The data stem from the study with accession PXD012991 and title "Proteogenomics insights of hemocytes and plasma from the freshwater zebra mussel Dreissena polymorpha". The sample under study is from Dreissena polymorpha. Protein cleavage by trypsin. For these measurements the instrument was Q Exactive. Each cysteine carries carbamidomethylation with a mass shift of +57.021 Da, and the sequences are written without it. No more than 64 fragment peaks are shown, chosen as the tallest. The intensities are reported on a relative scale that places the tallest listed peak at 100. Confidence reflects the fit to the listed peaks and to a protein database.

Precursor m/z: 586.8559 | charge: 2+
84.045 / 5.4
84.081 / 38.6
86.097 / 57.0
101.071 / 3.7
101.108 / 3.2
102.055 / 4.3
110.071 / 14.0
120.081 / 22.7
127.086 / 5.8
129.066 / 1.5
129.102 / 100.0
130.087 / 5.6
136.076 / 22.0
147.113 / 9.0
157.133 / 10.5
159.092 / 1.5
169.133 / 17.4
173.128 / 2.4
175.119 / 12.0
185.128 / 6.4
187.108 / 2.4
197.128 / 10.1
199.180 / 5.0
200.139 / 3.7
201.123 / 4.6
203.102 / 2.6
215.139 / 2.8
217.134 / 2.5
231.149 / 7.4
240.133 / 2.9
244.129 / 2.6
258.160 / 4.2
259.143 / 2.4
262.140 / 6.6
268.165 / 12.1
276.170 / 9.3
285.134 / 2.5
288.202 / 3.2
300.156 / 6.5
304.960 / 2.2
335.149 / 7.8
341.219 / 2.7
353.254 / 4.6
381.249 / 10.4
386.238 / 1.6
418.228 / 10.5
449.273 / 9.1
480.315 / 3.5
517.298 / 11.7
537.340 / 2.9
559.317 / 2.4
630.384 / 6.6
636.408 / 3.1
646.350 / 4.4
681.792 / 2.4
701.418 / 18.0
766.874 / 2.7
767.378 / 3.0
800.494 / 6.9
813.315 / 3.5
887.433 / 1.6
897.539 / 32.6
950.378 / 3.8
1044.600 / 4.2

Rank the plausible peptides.
KFPVAIVGVDK, 99%

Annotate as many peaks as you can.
{"imm. K-NH3": 84.081, "imm. L/I": 86.097, "a1": 101.108, "imm. F": 120.081, "y1-H2O": 129.102, "y1-NH3": 130.087, "y1": 147.113, "y2-H2O": 244.129, "b2-H2O": 258.160, "b2-NH3": 259.143, "y2": 262.140, "int PVA": 268.165, "b2": 276.170, "int AIVG": 341.219, "int PVAI": 381.249, "y4": 418.228, "y9++": 449.273, "int PVAIV": 480.315, "y5": 517.298, "int PVAIVG": 537.340, "y6": 630.384, "y7": 701.418, "y8": 800.494, "y9": 897.539, "y10": 1044.600}

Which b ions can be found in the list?
b2.

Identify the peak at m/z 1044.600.
m/z 1044.600 corresponds to y10, i.e. the last 10 residues (FPVAIVGVDK), charge 1+.